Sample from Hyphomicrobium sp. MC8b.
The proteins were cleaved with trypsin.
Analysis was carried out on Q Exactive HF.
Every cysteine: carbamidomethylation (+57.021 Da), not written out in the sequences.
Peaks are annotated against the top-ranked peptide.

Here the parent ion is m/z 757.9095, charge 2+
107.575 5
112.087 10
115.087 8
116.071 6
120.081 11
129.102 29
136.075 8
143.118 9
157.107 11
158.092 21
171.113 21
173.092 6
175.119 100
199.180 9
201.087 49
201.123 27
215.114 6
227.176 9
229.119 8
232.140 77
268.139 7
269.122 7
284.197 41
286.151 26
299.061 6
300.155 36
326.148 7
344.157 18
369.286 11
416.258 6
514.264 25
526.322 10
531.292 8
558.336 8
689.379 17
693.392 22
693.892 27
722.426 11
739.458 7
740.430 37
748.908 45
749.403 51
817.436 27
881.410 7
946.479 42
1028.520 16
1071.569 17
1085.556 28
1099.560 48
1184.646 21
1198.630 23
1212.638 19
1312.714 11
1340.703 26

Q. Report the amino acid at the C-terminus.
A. R, arginine.

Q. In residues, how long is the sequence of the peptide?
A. Residues: 13.

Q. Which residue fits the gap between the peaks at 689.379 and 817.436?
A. Between the peaks lies a gap of 128.057, matching glutamine (Q), for which the residue mass is 128.059.

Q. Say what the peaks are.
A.
m/z 175.119: y1
m/z 416.258: y3
m/z 558.336: y5
m/z 689.379: y6
m/z 817.436: y7
m/z 946.479: y8
m/z 693.392: y12 2+
m/z 201.087: b2
m/z 300.155: b3
m/z 1028.520: b9
m/z 1099.560: b10
m/z 1212.638: b11
m/z 1340.703: b12
m/z 157.107: y1-H2O
m/z 158.092: y1-NH3
m/z 286.151: y2-NH3
m/z 1085.556: y9-NH3
m/z 1198.630: y10-NH3
m/z 173.092: a2
m/z 1071.569: a10
m/z 1184.646: a11
m/z 1312.714: a12
m/z 748.908: p-H2O 2+
m/z 749.403: p-NH3 2+
m/z 143.118: internal-AV-CO
m/z 171.113: internal-AV
m/z 284.197: internal-AVL
m/z 112.087: immonium R-NH3
m/z 693.892: y12 2+ isotope

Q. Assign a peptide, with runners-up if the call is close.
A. EAVLREQMAAIQR (0.99)

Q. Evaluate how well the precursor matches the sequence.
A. Taking 757.9090 as the calculated m/z, the error equals +0.6 ppm.

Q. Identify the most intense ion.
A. m/z 175.119: y1, the last residue (R), charge 1+.

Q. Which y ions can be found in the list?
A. y1, y3, y5, y6, y7, y8 and y12.